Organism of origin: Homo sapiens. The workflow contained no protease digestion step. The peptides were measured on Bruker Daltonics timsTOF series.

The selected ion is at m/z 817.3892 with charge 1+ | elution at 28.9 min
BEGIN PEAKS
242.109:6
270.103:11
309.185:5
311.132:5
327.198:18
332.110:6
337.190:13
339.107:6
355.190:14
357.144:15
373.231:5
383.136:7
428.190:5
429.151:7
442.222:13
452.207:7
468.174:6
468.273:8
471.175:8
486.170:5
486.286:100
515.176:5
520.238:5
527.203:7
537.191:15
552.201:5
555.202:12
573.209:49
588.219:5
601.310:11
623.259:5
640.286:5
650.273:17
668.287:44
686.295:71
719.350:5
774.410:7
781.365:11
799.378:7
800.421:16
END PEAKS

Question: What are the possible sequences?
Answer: SEDPGSLL, secure

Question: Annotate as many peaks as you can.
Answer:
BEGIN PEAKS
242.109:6 int PGS
270.103:11 int DPG
309.185:5 ?
311.132:5 ?
327.198:18 ?
332.110:6 b3
337.190:13 ?
339.107:6 ?
355.190:14 int PGSL
357.144:15 ?
373.231:5 ?
383.136:7 ?
428.190:5 ?
429.151:7 b4
442.222:13 ?
452.207:7 ?
468.174:6 b5-H2O
468.273:8 y5-H2O
471.175:8 ?
486.170:5 b5
486.286:100 y5
515.176:5 ?
520.238:5 ?
527.203:7 ?
537.191:15 ?
552.201:5 ?
555.202:12 b6-H2O
573.209:49 b6
588.219:5 ?
601.310:11 y6
623.259:5 ?
640.286:5 ?
650.273:17 ?
668.287:44 b7-H2O
686.295:71 b7
719.350:5 ?
774.410:7 ?
781.365:11 ?
799.378:7 p-H2O
800.421:16 ?
END PEAKS

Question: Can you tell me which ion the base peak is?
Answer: m/z 486.286 is assigned as y5, that is, the last 5 residues (PGSLL), charge 1+.